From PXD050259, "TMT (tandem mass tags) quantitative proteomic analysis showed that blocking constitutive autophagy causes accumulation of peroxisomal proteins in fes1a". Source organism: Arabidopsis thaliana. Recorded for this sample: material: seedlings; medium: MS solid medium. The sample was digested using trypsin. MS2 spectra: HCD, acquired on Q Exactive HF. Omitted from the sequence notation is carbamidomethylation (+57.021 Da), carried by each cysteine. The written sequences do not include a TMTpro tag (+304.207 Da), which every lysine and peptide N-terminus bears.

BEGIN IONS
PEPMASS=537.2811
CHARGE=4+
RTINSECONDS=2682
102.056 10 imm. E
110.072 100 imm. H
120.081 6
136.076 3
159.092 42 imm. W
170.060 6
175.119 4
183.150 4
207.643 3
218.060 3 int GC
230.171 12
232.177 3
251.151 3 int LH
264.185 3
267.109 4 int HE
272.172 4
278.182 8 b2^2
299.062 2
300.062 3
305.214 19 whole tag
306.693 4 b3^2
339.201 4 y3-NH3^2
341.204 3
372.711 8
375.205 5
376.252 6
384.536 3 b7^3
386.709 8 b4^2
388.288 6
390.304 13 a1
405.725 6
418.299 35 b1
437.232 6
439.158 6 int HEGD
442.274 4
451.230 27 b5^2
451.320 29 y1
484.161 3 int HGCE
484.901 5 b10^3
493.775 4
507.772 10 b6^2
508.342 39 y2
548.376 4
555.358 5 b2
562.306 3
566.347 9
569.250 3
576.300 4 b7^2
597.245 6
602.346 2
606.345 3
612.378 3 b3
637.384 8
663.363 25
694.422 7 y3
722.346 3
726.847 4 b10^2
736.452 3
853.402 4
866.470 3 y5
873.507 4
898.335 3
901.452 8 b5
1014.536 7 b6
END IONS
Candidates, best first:
- IHGCELHEGDWGK | 99%
Modified residues: only the fixed ones
Theoretical neutral mass: 2145.0923 Da
Mass error: +1.4 ppm
Share of listed intensity explained: 70%
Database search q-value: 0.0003
Measured neutral mass: 2145.095 Da
Apparently also in the isolation window: ATEGPIVADK, charge 3, m/z 536.99; its peaks: 566.347 = y2, 606.345 = b3, 637.384 = y3, 663.363 = b4, 736.452 = y4